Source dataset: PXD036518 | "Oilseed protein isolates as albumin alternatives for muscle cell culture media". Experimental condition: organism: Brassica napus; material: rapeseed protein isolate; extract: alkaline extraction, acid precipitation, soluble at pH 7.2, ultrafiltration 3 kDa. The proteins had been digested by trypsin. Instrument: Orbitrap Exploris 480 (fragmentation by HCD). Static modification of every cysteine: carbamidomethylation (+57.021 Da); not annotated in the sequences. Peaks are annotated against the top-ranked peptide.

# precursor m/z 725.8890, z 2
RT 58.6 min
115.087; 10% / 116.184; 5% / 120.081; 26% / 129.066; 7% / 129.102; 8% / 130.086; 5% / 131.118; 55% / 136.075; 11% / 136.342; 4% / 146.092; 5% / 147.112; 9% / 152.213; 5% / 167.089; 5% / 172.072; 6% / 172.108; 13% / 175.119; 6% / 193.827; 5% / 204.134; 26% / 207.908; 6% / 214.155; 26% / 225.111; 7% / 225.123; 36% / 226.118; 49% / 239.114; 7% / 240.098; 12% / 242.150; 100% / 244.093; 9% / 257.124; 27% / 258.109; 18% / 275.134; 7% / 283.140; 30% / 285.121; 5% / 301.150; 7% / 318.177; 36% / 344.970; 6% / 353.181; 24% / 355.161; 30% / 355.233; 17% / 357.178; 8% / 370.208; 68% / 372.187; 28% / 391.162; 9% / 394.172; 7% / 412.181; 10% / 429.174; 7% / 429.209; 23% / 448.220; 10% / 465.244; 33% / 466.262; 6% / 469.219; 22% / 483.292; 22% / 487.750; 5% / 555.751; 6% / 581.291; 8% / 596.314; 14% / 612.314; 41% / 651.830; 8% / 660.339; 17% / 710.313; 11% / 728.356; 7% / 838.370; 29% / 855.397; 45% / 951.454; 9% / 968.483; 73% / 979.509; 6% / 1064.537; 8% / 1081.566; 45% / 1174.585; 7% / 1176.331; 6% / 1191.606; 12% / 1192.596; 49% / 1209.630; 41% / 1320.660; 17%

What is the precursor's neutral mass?
The expression (m/z − 1.00728) × 2 evaluates to 1449.763 Da.

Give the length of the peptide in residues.
The peptide has 12 residues.

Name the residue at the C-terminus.
Residue: lysine (K).

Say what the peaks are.
mz,ion
120.081,F immonium
129.102,y1-H2O
130.086,y1-NH3
147.112,y1
172.072,int(NG)
204.134,y2
214.155,a2
225.123,b2-NH3
242.150,b2
244.093,int(QD)
257.124,int(QQ)
301.150,y3-NH3
318.177,y3
353.181,b3-NH3
355.233,int(QLL)
357.178,int(LQD)
370.208,b3
391.162,int(QDF)
448.220,y4-NH3
465.244,y4
466.262,b4-NH3
483.292,b4
596.314,y10-H2O++
612.314,y5
660.339,y11-H2O++
710.313,y6-NH3
838.370,y7-NH3
855.397,y7
951.454,y8-NH3
968.483,y8
1064.537,y9-NH3
1081.566,y9
1191.606,y10-H2O
1192.596,y10-NH3
1209.630,y10
1320.660,y11-NH3

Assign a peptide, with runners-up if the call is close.
  IQQLLQDFFNGK (0.99)

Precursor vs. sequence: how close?
From the calculated m/z, 725.8881, an error of +1.3 ppm follows.

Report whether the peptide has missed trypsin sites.
Missed cleavages: none.